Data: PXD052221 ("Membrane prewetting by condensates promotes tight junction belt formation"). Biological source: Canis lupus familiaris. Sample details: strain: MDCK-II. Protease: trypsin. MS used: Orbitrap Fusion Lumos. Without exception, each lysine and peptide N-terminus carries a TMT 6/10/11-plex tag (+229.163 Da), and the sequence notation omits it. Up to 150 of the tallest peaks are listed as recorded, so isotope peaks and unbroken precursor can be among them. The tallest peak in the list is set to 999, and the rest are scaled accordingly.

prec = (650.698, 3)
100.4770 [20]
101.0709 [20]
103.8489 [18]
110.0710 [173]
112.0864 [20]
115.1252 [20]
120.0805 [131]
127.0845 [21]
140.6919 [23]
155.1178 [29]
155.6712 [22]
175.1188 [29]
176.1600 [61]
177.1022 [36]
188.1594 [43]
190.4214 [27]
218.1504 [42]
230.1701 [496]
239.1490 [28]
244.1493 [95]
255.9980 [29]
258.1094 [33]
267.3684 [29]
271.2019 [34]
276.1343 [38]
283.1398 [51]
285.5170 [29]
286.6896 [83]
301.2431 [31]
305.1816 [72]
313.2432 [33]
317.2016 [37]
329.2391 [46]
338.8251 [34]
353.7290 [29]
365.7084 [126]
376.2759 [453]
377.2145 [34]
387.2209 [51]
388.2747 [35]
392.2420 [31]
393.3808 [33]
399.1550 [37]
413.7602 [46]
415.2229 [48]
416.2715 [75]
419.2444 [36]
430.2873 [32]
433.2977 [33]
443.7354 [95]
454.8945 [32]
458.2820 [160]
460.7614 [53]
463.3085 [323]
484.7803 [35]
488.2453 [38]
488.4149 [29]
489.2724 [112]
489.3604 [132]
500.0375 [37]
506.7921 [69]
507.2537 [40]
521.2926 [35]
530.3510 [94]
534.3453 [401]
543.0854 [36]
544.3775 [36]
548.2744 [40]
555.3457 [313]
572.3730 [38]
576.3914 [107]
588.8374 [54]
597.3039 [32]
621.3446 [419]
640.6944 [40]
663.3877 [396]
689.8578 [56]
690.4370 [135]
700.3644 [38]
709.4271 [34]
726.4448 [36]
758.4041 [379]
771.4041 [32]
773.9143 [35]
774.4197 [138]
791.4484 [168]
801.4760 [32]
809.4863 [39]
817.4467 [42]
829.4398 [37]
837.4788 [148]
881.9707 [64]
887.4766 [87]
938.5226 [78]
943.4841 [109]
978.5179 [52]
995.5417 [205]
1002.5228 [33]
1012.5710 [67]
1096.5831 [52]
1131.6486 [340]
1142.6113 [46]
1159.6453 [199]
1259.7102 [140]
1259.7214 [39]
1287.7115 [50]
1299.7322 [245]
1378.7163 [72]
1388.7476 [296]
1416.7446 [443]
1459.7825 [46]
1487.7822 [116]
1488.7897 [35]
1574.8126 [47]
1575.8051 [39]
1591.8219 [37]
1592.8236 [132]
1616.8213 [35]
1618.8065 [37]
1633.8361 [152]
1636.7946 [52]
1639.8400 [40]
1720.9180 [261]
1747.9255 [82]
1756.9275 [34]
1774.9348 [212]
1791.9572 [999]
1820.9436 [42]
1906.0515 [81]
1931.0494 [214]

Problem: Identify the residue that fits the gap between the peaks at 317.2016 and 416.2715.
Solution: The gap equals 99.0699 and corresponds to valine (V), which has a residue mass of 99.0684.

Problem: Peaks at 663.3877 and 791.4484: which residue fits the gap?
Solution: Observed difference: 128.0607. Matching residue: glutamine (Q). Residue mass: 128.0586.

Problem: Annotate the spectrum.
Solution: 101.0709 = imm. Q | 112.0864 = imm. R-NH3 | 120.0805 = imm. F | 230.1701 = whole tag | 283.1398 = PGQ internal | 286.6896 = b3++ | 317.2016 = b1 | 376.2759 = y1 | 387.2209 = y5-H2O++ | 388.2747 = a2 | 416.2715 = b2 | 419.2444 = b6-NH3++ | 463.3085 = y2 | 506.7921 = b8++ | 534.3453 = y3 | 544.3775 = a3 | 555.3457 = b3-NH3 | 572.3730 = b3 | 663.3877 = y4 | 689.8578 = y11++ | 700.3644 = b11-NH3++ | 709.4271 = b5-NH3 | 726.4448 = b5 | 774.4197 = y5-NH3 | 791.4484 = y5 | 817.4467 = y13++ | 837.4788 = b6-NH3 | 938.5226 = y6 | 978.5179 = y7-NH3 | 995.5417 = y7 | 1012.5710 = b8 | 1096.5831 = y8 | 1131.6486 = a9 | 1142.6113 = b9-NH3 | 1159.6453 = b9 | 1259.7102 = a10 | 1287.7115 = b10 | 1378.7163 = y11 | 1388.7476 = a11 | 1416.7446 = b11 | 1459.7825 = a12 | 1487.7822 = b12 | 1488.7897 = b12 M+1 | 1574.8126 = b13 | 1575.8051 = b13 M+1

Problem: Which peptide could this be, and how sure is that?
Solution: SVRPGQTGFQEASK 0.99

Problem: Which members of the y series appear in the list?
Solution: y1, y2, y3, y4, y5, y6, y7, y8, y11 and y13.

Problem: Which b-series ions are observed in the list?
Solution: b1, b2, b3, b5, b8, b9, b10, b11, b12 and b13.